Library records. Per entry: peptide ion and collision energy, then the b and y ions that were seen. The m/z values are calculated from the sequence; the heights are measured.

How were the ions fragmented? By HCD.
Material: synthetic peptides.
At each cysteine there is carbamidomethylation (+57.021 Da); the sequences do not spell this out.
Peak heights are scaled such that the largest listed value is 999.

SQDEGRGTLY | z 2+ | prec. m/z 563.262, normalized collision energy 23
182.08; 290 <y1+>
216.10; 559 <b2+>
295.17; 200 <y2+>
331.12; 120 <b3+>
416.18; 60 <b8++>
453.23; 10 <y4+>
455.72; 20 <y8++>
460.17; 60 <b4+>
472.73; 260 <b9++>
519.75; 60 <y9++>
609.34; 10 <y5+>
666.36; 180 <y6+>
673.29; 50 <b6+>
730.31; 20 <b7+>
795.40; 170 <y7+>
831.36; 290 <b8+>
910.43; 999 <y8+>
944.44; 330 <b9+>

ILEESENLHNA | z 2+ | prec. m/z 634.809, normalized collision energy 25
204.10; 30 <y2+>
227.18; 470 <b2+>
341.16; 100 <y3+>
356.22; 120 <b3+>
454.24; 40 <y4+>
485.26; 30 <b4+>
521.73; 120 <y9++>
568.28; 110 <y5+>
578.27; 180 <y10++>
590.29; 40 <b10++>
697.33; 60 <y6+>
784.36; 270 <y7+>
913.40; 350 <y8+>
1042.44; 999 <y9+>
1155.53; 170 <y10+>

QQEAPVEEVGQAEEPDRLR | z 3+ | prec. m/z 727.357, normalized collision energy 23
257.12; 55 <b2+>
585.80; 37 <y10++>
635.33; 37 <y11++>
699.85; 55 <y12++>
764.37; 148 <y13++>
813.91; 37 <y14++>
862.43; 999 <y15++>
897.95; 148 <y16++>
962.47; 204 <y17++>